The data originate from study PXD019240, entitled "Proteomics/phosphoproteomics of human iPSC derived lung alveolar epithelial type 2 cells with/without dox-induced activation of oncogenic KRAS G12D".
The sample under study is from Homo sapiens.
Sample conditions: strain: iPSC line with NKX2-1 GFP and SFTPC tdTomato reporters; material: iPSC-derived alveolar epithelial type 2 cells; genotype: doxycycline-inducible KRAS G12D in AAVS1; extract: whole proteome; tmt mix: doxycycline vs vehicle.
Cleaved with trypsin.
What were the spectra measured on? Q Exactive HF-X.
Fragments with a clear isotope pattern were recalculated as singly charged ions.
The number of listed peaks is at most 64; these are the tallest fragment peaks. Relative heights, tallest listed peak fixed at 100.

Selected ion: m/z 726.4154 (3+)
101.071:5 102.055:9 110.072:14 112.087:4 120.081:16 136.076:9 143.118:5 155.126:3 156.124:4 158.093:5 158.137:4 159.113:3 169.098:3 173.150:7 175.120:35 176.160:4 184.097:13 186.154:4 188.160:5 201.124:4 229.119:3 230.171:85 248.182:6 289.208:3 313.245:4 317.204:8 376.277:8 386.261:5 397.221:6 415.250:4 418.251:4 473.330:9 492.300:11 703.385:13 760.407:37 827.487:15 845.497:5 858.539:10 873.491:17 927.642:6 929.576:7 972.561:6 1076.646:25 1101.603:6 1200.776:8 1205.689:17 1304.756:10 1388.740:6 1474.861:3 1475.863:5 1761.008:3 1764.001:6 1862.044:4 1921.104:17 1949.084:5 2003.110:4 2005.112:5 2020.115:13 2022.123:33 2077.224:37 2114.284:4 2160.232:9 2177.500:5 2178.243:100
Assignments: {"175.120": "y1 +R", "386.261": "y5++", "858.539": "y6 +S", "929.576": "y7 +A", "1076.646": "y8 +F", "1205.689": "y9 +E", "1304.756": "y10 +V", "1474.861": "y12 +GI", "317.204": "b1 +(tmt)-S", "418.251": "b2 +T", "703.385": "b4 +GK(succ)", "760.407": "b5 +G", "873.491": "b6 +I", "972.561": "b7 +V", "1101.603": "b8 +E", "1764.001": "b12", "158.093": "y1-NH3", "397.221": "y4-NH3", "1388.740": "b11-H2O", "289.208": "a1", "845.497": "a6", "102.055": "imm(E)", "112.087": "imm(R-NH3)", "120.081": "imm(F)", "230.171": "cleaved tag", "1475.863": "y12 13C"}
Best match: (tmt)-STGK(succ)GIVEFASK(tmt)PAAR, fairly confident
Modifications: a TMT 6/10/11-plex tag on the N-terminus, succinylation on K4 and a TMT 6/10/11-plex tag on K12
Calculated mass: 2176.2258 Da
Bonds covered: 12 of 15
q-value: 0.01
Protein: Splicing factor, proline- and glutamine-rich (SFPQ, P23246)
Protein positions: 410-425
Neutral mass: 2176.224 Da
Residues whose order the peaks leave open: G3-K4, P13-A15